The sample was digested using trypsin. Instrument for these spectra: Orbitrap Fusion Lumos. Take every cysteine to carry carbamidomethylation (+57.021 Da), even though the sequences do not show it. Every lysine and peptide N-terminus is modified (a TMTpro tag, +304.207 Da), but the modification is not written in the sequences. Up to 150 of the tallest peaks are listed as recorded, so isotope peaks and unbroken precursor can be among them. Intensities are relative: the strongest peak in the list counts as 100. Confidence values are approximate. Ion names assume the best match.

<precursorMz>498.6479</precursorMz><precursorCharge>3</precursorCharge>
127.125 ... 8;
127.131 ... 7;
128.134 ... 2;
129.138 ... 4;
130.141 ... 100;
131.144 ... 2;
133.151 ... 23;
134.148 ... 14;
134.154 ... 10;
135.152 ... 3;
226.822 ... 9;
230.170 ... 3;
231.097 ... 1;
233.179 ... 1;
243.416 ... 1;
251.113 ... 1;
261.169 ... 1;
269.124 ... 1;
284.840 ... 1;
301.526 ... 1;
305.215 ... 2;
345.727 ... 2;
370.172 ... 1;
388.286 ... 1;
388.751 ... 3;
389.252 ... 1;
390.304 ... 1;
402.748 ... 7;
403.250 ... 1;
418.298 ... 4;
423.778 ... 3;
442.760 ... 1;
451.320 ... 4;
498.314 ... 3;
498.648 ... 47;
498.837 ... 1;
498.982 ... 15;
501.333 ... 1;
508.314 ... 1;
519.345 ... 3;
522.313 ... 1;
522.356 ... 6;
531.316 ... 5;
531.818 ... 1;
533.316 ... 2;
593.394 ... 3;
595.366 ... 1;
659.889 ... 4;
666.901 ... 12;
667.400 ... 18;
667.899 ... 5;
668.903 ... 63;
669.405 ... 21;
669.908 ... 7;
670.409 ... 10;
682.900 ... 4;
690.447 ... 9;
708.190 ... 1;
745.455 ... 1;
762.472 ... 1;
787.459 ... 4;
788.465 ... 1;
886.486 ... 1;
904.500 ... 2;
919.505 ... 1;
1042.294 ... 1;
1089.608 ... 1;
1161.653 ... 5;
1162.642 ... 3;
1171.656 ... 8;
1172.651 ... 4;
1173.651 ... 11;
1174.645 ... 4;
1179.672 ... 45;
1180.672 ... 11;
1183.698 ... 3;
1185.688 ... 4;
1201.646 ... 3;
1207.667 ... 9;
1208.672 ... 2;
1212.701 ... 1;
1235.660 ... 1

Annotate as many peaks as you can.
[(130.141, "tag reporter"), (498.648, "p 3+"), (133.151, "tag reporter"), (498.982, "p 3+ isotope"), (134.148, "tag reporter"), (134.154, "tag reporter"), (690.447, "y4"), (127.125, "tag reporter"), (127.131, "tag reporter"), (402.748, "b4 2+"), (522.356, "y2"), (787.459, "b4-NH3"), (451.320, "y1"), (129.138, "tag reporter"), (418.298, "b1"), (135.152, "tag reporter"), (593.394, "y3"), (423.778, "y5 2+"), (519.345, "b2"), (131.144, "tag reporter"), (305.215, "tag ion"), (345.727, "y4 2+"), (128.134, "tag reporter"), (442.760, "b5-NH3 2+"), (501.333, "b2-H2O"), (522.313, "b7 2+"), (403.250, "b4 2+ isotope"), (788.465, "b4-NH3 isotope"), (390.304, "a1")]

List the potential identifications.
- LTERPAAK [99%]

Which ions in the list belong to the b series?
b1, b2, b4 and b7.

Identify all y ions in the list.
y1, y2, y3, y4 and y5.

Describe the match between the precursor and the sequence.
That is an error of -0.3 ppm, since the calculated m/z is 498.6480.